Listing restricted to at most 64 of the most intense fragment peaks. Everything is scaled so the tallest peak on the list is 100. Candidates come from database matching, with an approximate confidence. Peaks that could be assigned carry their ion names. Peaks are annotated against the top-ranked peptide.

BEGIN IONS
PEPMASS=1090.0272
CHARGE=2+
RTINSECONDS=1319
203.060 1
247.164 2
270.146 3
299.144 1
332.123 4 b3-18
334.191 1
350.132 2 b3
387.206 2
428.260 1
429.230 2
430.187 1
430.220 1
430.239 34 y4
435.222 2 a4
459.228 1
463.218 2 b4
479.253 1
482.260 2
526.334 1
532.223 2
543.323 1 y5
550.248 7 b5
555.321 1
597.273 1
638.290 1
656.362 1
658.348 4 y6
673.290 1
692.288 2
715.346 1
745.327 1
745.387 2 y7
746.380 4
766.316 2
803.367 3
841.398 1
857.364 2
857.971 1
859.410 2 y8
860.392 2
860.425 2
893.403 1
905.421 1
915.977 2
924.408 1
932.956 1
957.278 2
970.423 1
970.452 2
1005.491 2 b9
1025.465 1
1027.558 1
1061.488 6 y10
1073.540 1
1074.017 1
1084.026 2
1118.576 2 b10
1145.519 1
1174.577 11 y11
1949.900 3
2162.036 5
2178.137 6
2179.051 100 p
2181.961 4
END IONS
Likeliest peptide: FSDISIDNILSDNSDIPSAR, probability 99%
Modified residues: none
Elemental formula: C92H147N25O36
Intensity explained: 66%
Bond coverage: 10 of 19
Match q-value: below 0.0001
Protein: Sporulation protein RMD8 (RMD8, P43620)
Location: 82-101
Organism: Saccharomyces cerevisiae

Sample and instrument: Organism: Saccharomyces cerevisiae. Sample details: strain: BY4741; material: isolated vacuoles; genotype: vps35 deletion; time: stationary phase. Protein digestion was performed with trypsin. Acquisition instrument: timsTOF Pro.